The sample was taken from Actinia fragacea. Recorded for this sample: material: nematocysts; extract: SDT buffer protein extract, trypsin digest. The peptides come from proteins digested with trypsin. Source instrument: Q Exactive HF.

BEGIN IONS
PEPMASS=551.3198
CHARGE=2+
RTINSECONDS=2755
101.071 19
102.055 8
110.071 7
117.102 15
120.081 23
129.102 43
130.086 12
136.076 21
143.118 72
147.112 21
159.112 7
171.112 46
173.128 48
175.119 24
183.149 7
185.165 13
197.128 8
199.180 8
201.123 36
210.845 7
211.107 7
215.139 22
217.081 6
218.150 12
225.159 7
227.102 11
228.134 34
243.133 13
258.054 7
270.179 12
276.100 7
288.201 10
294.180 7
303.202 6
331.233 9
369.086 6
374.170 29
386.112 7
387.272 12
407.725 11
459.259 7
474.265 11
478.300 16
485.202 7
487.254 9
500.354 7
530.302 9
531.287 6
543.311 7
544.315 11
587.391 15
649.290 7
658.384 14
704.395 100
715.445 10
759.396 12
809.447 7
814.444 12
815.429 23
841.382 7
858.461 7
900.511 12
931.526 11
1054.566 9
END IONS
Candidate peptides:
  GIVQPEFIAK [high, 99%]
Calculated monoisotopic mass: 1100.6230 Da
Precursor error: +1.9 ppm
Intensity explained: 56%
Backbone bonds with an ion: 7 of 9
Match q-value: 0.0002
Protein match: 15-hydroxyprostaglandin dehydrogenase [NAD(+)] (LOC116289813, A0A6P8H836)
Location: 201-210
Neutral mass: 1100.625 Da
Residues whose order the peaks leave open: G1-I2, P5-E6
Annotation:
y1 +K 147.112
y2 +A 218.150
y3 +I 331.233
y4 +F 478.300
y6 +PE 704.395
y8 +VQ 931.526
b2 +GI 171.112
b3 +V 270.179
y1-H2O 129.102
y1-NH3 130.086
y2-NH3 201.123
y7-H2O 814.444
y7-NH3 815.429
y7-H2O++ 407.725
a2 143.118
int(PE) 227.102
int(VQ) 228.134
int(PEF) 374.170
int(PEFI) 487.254
imm. Q 101.071
imm. E 102.055
imm. F 120.081